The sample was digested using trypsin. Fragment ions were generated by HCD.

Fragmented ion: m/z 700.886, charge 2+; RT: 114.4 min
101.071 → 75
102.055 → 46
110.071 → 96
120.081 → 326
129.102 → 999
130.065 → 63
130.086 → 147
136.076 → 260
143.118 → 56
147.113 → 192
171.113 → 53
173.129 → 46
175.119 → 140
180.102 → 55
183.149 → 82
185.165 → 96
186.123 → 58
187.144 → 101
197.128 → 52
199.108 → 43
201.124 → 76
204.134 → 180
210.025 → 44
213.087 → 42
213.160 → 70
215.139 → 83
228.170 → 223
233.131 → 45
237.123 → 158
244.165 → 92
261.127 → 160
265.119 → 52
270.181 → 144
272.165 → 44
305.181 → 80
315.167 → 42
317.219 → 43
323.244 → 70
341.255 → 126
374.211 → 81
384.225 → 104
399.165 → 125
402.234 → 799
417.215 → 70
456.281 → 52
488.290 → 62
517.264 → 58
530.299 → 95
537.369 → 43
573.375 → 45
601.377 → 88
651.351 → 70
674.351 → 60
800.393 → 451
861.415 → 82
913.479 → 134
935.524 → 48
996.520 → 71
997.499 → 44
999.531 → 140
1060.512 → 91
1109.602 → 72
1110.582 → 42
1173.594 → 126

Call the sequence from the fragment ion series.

A neutral mass of 1399.757 Da follows from the precursor at m/z 700.886 with charge 2+.

y series (read from the C-terminus; start 19.018, water plus a proton):
y1 147.113: +128.095 = K
y2 204.134: +57.021 = G
y3 305.181: +101.047 = T
y4 402.234: +97.053 = P
y5 517.264: +115.030 = D
y7 800.393: +283.129 = a mass that would fit P + W
y8 913.479: +113.086 = L/I
y9 1060.512: +147.033 = M(+15.99)
y10 1173.594: +113.082 = L/I
From the end of the y ladder to the whole peptide (MH+): 227.17 = a mass that would fit K + V

b series, read from the N-terminus, starting from a proton (1.007):
b2 228.170: +227.163 = a mass that would fit K + V
b3 341.255: +113.085 = L/I
b4 488.290: +147.035 = M(+15.99)
b5 601.377: +113.087 = L/I
b? 999.531: +398.154 = a stretch of undetermined residues

Together the steps give (227.163 Da)LM[Oxidation]L(283.129 Da)DPTGK, with each open stretch written as its mass. Any L could be I.

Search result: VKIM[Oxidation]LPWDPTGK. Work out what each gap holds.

227.163 Da is VK, whose residues add up to 227.163.
283.129 Da is PW, whose residues add up to 283.132.
Calculated mass 1399.753 Da; observed 1399.757 Da.

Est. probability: 0.99
Fragment annotation: 129.102 [y1-H2O]; 130.086 [y1-NH3]; 147.113 [y1]; 171.113 [PT-CO internal]; 186.123 [y2-H2O]; 199.108 [PT internal]; 204.134 [y2]; 213.087 [DP internal]; 228.170 [b2]; 233.131 [IM[Oxidation]-CO internal]; 261.127 [IM[Oxidation] internal]; 305.181 [y3]; 323.244 [b3-H2O]; 341.255 [b3]; 374.211 [IM[Oxidation]L internal]; 384.225 [y4-H2O]; 399.165 [PWD internal]; 402.234 [y4]; 488.290 [b4]; 517.264 [y5]; 573.375 [a5]; 601.377 [b5]; 651.351 [y11^2]; 800.393 [y7]; 913.479 [y8]; 996.520 [y9-CH4SO]; 999.531 [b8]; 1060.512 [y9]; 1109.602 [y10-CH4SO]; 1173.594 [y10]